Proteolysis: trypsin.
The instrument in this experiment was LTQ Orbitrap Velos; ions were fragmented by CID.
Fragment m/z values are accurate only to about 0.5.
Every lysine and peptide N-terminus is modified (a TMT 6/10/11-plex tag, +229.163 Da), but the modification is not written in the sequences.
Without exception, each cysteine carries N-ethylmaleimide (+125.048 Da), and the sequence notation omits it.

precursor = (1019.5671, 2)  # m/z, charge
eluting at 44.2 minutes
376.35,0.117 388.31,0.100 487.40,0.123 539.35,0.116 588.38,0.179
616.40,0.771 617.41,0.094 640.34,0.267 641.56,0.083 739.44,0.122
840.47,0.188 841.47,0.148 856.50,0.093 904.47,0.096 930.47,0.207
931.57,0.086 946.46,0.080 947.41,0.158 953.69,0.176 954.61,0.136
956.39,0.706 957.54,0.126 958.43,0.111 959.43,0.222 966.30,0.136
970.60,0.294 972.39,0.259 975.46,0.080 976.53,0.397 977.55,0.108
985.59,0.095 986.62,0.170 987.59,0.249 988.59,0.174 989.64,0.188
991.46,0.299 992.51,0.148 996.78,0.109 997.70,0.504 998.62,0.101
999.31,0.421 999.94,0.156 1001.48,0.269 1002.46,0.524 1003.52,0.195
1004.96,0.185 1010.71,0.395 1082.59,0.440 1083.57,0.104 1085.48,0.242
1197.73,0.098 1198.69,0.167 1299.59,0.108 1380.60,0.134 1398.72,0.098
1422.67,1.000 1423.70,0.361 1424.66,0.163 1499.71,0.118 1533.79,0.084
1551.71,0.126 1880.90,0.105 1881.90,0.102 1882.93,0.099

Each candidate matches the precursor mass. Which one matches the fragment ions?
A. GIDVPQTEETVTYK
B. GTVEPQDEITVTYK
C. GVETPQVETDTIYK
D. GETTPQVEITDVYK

B: GTVEPQDEITVTYK. b and y ion matches: 10 for A, 20 for B, 7 for C and 3 for D.

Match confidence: 0.99
Labelled peaks: y1 376.35, b2 388.31, b3 487.40, y2 539.35, a4 588.38, b4 616.40, b4 isotope 617.41, y3 640.34, y4 739.44, y5 840.47, b6 841.47, y6 953.69, y6 isotope 954.61, b7 956.39, b7 isotope 957.54, parent-H2O++ 1010.71, y7 1082.59, y7 isotope 1083.57, b8 1085.48, y8 1197.73, b9 1198.69, b10 1299.59, b11-H2O 1380.60, b11 1398.72, y10 1422.67, y10 isotope 1423.70, b12 1499.71, y11-H2O 1533.79, y11 1551.71